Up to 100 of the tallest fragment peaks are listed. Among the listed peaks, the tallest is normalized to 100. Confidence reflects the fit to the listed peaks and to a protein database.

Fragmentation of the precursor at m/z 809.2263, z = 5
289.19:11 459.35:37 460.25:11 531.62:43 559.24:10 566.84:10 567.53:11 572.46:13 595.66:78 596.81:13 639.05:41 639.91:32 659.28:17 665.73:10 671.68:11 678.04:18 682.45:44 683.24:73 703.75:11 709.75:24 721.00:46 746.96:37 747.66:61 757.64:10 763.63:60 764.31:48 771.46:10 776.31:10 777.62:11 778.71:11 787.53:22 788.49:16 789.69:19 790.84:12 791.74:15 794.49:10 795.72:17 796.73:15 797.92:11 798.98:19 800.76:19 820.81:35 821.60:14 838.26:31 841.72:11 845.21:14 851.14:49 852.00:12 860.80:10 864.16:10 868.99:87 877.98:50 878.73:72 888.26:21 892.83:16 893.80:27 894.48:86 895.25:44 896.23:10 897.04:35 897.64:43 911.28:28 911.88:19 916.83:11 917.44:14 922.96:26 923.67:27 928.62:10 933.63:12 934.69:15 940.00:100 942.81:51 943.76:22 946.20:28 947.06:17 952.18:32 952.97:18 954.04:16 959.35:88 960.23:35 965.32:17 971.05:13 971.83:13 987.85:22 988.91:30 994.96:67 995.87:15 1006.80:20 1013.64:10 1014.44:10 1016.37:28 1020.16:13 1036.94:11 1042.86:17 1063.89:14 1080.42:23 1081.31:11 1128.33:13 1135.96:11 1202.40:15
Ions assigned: y3+ 289.19; y5+ 459.35; y5+ isotope 460.25; y8++ 531.62; y6+ 572.46; y10++ 595.66; y11++ 639.05; y12++ 682.45; b17+++ 763.63; b11++ 838.26; b19+++ 851.14; y15++ 877.98; b12++ 894.48; b5+ 917.44; y16++ 942.81; b22+++ 952.18; b13++ 959.35; y17++ 1006.80; y19++ 1063.89; b16++ or y28+++ 1080.42; y20++ 1128.33; b18++ 1202.40
Ranked matches: {"LEK[TMTpro]EIETYHNLLEGGQEDFESSGAGK[TMTpro]IGLGGR": 0.99}
Calculated mass: 4041.0940 Da; Share of listed intensity explained: 32%; Cleavages seen: 16 of 31; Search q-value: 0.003; Residues the ladder does not order: L1-I5, E6-L11, G23-A24, G25-K26, G28-L29, G30-R32

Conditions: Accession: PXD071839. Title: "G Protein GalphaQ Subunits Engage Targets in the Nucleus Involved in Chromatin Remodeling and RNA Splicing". Sample from Homo sapiens. Experimental condition: strain: HEK293A; material: cells; extract: streptavidin pulldown of biotinylated proteins; multiplexed conditions: Galphaq(Q209L)-TurboID, Galphaq(wild type)-TurboID, TurboID-CaaX control. Protein digestion was performed with trypsin. Run on Orbitrap Fusion, fragmented with CID. Fragment m/z values are accurate only to about 0.5.